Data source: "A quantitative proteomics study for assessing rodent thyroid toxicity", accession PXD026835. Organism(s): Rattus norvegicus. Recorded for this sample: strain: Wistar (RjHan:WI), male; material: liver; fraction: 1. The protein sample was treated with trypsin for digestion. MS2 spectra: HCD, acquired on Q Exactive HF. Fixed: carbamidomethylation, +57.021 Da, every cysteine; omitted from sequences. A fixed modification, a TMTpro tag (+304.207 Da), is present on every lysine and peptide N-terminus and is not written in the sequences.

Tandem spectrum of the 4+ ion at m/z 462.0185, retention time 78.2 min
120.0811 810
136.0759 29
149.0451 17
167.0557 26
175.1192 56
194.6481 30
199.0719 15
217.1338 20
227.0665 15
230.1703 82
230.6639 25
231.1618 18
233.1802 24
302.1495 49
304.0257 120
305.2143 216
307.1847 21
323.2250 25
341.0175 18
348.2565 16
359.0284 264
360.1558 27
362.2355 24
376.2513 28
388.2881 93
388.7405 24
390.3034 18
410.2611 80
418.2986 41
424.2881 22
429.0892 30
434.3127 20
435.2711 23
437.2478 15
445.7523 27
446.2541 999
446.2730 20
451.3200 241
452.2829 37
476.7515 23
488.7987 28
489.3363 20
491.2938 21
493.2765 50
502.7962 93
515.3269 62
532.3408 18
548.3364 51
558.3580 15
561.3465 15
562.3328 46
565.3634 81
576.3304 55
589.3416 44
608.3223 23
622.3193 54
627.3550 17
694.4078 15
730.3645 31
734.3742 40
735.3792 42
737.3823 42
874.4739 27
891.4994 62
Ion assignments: [(451.3200, "y1 +K"), (565.3634, "y2 +N"), (694.4078, "y3 +E"), (231.1618, "b1 2+ +R"), (388.7405, "b4 2+ +APF"), (891.4994, "b5 +D"), (446.2541, "b5 2+"), (502.7962, "b6 2+ +L"), (576.3304, "b7 2+ +F"), (548.3364, "y2-NH3"), (515.3269, "b2-NH3"), (874.4739, "b5-NH3"), (437.2478, "b5-H2O 2+"), (360.1558, "internal PFD"), (120.0811, "imm F"), (305.2143, "intact tag")]
Leading candidate: RAPFDLFENK
Probability correct: 99%
Mods: only the fixed ones; Molecular formula: C73[13C]14H135N17[15N]4O22; Precursor mass error: +0.4 ppm; Intensity explained: 60%; Protein: Heat shock protein HSP 90-beta (Hsp90ab1, P34058); Position in protein: 338-347; Species: Rattus norvegicus